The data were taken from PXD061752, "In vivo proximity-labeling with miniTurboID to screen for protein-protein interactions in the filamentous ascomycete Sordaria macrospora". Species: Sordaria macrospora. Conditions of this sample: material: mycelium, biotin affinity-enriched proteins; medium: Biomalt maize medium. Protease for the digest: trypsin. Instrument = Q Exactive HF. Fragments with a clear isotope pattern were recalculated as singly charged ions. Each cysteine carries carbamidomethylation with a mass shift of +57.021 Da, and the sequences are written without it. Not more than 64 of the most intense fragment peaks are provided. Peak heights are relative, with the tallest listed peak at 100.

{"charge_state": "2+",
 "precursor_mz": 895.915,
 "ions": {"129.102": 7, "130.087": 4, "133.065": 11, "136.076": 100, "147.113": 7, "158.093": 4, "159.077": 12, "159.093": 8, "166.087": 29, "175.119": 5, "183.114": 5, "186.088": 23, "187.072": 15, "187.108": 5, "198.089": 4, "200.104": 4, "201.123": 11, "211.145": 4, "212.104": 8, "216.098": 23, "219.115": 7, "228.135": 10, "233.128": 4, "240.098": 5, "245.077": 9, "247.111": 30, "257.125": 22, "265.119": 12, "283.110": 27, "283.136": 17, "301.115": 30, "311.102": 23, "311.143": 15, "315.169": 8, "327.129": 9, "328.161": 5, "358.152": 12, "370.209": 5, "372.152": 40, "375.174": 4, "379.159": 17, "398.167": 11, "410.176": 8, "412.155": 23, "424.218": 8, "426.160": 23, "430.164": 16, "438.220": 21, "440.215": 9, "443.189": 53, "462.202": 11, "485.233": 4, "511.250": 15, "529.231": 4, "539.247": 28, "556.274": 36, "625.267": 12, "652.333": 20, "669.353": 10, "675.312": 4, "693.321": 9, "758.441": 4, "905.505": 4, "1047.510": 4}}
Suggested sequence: DANAALLSQYSQVM[+15.9949]YT
Reliability: very strong
Could also be: none
Mods: oxidation on M14
Share of listed intensity explained: 66%
Bond coverage: 9 of 15
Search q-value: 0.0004
Order not fixed by the main ion series: D1-A2, S8-Y10, S11-Q12, M14-T16
Fragment assignments:
* 136.076 = Y immonium
* 443.189 = b5
* 372.152 = b4
* 556.274 = b6
* 247.111 = int(VM[+15.9949])
* 301.115 = b3
* 539.247 = b6-NH3
* 412.155 = y3-H2O
* 216.098 = int(SQ)
* 426.160 = b5-NH3
* 186.088 = int(AN)
* 257.125 = int(ANA)
* 652.333 = b7-NH3
* 379.159 = int(SQY)
* 430.164 = y3
* 187.072 = b2
* 265.119 = y2-H2O
* 159.077 = a2
* 462.202 = int(SQVM[+15.9949])
* 201.123 = int(LS)
* 669.353 = b7
* 228.135 = int(QV)
* 315.169 = int(SQV)
* 410.176 = int(VM[+15.9949]Y)
* 219.115 = int(VM[+15.9949]-CO)
* 183.114 = int(LS-H2O)
* 370.209 = int(NAAL)
* 328.161 = int(ANAA)
* 158.093 = int(AN-CO)
* 198.089 = int(SQ-H2O)
* 1047.510 = b10
* 529.231 = y4